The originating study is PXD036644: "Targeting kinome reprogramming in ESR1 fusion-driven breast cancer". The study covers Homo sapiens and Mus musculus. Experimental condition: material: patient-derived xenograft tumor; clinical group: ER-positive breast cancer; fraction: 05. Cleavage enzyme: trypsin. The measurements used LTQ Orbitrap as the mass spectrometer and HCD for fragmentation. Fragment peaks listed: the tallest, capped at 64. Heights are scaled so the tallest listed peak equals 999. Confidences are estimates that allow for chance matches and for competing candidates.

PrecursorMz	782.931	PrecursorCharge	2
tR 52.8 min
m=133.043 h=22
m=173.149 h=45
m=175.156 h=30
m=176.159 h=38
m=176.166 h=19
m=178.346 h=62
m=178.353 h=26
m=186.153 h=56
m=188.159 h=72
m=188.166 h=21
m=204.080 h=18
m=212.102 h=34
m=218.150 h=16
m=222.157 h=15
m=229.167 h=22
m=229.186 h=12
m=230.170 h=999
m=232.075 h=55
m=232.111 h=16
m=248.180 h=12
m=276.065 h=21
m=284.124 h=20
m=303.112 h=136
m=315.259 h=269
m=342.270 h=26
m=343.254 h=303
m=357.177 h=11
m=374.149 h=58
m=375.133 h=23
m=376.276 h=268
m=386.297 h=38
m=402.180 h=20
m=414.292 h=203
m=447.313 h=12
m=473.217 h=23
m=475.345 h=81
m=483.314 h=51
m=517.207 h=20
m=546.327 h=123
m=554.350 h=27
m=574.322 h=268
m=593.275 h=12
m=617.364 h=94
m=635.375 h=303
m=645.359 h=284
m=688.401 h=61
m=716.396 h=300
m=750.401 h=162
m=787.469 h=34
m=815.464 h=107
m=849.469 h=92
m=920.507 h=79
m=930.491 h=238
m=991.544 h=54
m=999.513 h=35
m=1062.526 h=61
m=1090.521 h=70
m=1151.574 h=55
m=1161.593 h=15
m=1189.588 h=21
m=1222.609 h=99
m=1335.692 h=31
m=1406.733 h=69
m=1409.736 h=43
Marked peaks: 376.276 is y1 +K(+229.16); 475.345 is y2 +V; 635.375 is y3 +C(+57.02); 750.401 is y4 +D; 849.469 is y5 +V; 920.507 is y6 +A; 991.544 is y7 +A; 1151.574 is y8 +C(+57.02); 1222.609 is y9 +A; 343.254 is b1 +(+229.16)-I; 414.292 is b2 +A; 574.322 is b3 +C(+57.02); 645.359 is b4 +A; 716.396 is b5 +A; 815.464 is b6 +V; 930.491 is b7 +D; 1090.521 is b8 +C(+57.02); 1189.588 is b9 +V; 617.364 is y3-H2O; 315.259 is a1; 386.297 is a2; 546.327 is a3; 688.401 is a5; 787.469 is a6; 1062.526 is a8; 1161.593 is a9; 204.080 is int(AC(+57.02)-CO); 232.075 is int(AC(+57.02)); 276.065 is int(DC(+57.02)); 303.112 is int(AC(+57.02)A); 357.177 is int(AAVD); 374.149 is int(AC(+57.02)AA); 375.133 is int(VDC(+57.02)); 402.180 is int(C(+57.02)AAV); 133.043 is imm(C(cam)); 230.170 is intact tag
Best match: (+229.16)-IAC(+57.02)AAVDC(+57.02)VK(+229.16) 0.99
PTMs: a TMT 6/10/11-plex tag on the N-terminus, carbamidomethylation on C3, carbamidomethylation on C8 and a TMT 6/10/11-plex tag on K10 | Chemical formula: C61[13C]8H119N15[15N]2O19S2 | Share of listed intensity explained: 85% | Backbone bonds with an ion: 9 of 9 | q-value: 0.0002